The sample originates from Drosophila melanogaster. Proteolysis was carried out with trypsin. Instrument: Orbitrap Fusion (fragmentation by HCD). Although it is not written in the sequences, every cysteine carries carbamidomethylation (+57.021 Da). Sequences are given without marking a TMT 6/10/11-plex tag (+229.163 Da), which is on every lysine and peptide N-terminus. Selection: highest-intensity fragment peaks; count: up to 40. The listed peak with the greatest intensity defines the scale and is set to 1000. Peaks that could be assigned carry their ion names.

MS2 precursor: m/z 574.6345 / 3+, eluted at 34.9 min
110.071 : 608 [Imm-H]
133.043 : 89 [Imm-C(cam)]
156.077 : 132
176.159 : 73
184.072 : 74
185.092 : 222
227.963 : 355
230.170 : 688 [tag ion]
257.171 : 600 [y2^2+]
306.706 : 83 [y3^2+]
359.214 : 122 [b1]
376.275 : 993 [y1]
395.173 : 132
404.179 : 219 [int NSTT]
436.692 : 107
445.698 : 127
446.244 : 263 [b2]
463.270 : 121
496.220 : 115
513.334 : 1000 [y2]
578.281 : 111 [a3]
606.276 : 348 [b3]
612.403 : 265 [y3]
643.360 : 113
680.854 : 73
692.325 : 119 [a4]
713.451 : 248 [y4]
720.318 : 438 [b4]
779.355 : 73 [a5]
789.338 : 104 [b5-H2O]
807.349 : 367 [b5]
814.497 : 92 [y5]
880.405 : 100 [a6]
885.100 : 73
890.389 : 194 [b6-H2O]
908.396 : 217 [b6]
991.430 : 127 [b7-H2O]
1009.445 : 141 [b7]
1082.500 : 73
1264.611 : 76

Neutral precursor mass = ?
By the relation M = (m/z − 1.00728) × 3, M is 1720.882 Da.

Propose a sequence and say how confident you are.
1. ESCNSTTTVHK (almost certain, 99%)

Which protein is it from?
MIP13274p (CG32306-RD, D0IQG5), residues 1768 to 1778; the same sequence is also encoded elsewhere (other genes: 2).

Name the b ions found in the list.
b1, b2, b3, b4, b5, b6 and b7.

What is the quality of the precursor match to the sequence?
Calculated m/z: 574.6346; error: -0.2 ppm.